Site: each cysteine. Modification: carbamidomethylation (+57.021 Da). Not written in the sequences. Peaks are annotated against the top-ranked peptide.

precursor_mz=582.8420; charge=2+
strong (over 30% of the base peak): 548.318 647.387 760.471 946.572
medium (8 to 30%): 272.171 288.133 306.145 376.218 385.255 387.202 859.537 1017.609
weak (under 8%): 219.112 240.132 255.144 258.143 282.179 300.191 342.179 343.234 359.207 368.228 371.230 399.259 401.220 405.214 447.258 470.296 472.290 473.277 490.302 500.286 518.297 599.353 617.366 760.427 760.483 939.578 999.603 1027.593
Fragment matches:
272.171 → y2 +PR
385.255 → y3 +I
548.318 → y4 +Y
647.387 → y5 +V
760.471 → y6 +L
859.537 → y7 +V
946.572 → y8 +S
1017.609 → y9 +A
219.112 → b2 +FA
306.145 → b3 +S
405.214 → b4 +V
518.297 → b5 +L
617.366 → b6 +V
255.144 → y2-NH3
368.228 → y3-NH3
999.603 → y9-H2O
288.133 → b3-H2O
387.202 → b4-H2O
500.286 → b5-H2O
599.353 → b6-H2O
490.302 → a5
258.143 → int(ASV)
282.179 → int(SVL-H2O)
300.191 → int(SVL)
371.230 → int(ASVL)
399.259 → int(SVLV)
473.277 → int(VYIP)
Plausible peptides:
  FASVLVYIPR (confidence 99%)
Molecular formula: C57H89N13O13; Explained intensity: 92%; Species: Caulobacter vibrioides; Measured neutral mass: 1163.669 Da

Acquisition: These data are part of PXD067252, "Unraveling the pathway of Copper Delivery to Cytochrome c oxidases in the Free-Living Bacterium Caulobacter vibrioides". Sample source (organism): Caulobacter vibrioides NA1000. The digest was prepared with trypsin. The instrument in this experiment was timsTOF Pro.